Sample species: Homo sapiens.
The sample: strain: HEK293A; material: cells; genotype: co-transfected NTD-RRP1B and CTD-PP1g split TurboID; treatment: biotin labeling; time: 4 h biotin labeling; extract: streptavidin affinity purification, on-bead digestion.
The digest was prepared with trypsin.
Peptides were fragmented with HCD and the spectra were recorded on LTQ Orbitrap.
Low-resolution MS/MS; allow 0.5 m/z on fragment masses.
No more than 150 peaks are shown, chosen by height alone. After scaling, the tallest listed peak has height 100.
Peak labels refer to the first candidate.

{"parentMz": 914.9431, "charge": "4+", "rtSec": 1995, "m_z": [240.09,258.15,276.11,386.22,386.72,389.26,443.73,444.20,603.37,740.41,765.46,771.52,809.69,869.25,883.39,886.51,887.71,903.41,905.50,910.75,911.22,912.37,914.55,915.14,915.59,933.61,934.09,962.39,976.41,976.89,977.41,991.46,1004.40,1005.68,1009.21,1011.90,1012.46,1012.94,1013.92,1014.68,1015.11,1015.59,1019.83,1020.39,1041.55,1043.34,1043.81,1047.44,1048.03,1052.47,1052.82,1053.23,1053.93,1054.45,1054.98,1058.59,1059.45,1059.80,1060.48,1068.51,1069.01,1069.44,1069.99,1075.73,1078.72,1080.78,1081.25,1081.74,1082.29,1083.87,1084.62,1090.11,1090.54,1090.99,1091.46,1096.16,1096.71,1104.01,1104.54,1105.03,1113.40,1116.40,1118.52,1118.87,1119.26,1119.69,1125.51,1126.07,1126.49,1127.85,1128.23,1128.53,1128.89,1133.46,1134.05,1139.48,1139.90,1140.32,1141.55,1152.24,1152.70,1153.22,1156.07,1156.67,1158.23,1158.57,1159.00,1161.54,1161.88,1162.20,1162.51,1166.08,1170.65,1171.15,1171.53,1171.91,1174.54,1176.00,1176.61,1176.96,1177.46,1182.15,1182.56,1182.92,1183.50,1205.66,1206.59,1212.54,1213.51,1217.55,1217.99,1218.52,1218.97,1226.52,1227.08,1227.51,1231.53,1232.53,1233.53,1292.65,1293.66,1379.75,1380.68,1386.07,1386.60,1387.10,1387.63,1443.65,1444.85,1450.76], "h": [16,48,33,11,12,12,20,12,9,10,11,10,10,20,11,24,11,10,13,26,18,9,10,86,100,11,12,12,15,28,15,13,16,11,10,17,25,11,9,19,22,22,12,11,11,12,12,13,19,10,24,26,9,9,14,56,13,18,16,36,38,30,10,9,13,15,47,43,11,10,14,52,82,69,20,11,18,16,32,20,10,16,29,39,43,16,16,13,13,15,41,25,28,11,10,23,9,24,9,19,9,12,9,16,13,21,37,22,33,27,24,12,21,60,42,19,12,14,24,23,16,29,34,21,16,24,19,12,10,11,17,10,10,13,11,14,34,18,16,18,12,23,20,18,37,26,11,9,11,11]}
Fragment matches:
- 276.11: y2
- 389.26: y3
- 771.52: y6
- 886.51: y7
- 887.71: y7 M+1
- 910.75: precursor-H2O 4+
- 933.61: y17 2+ or y25 3+
- 1058.59: y9
- 1059.45: y9 M+1
- 1068.51: b18 2+
- 1104.01: b19 2+
- 1116.40: b9
- 1128.23: b30 3+
- 1139.48: b20 2+
- 1171.15: b31 3+
- 1182.15: y31 3+
- 1205.66: y10
- 1206.59: y10 M+1
- 1226.52: b22 2+
- 1231.53: b10
- 1232.53: b10 M+1
- 1292.65: y11
- 1293.66: y11 M+1
- 1379.75: y12
- 1380.68: y12 M+1
- 1386.60: b25 2+
- 1443.65: b26 2+
- 1450.76: y13
Best match: IAWDDEETRDGFRLSSQEAASSFGDDRLLIEK (very strong)
Modifications: none
Calculated monoisotopic mass: 3655.7390 Da
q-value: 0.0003
Organism: Homo sapiens
Observed mass: 3655.743 Da
Residues whose order the peaks leave open: A2-R9, G11-E18, G24-D25, R27-L29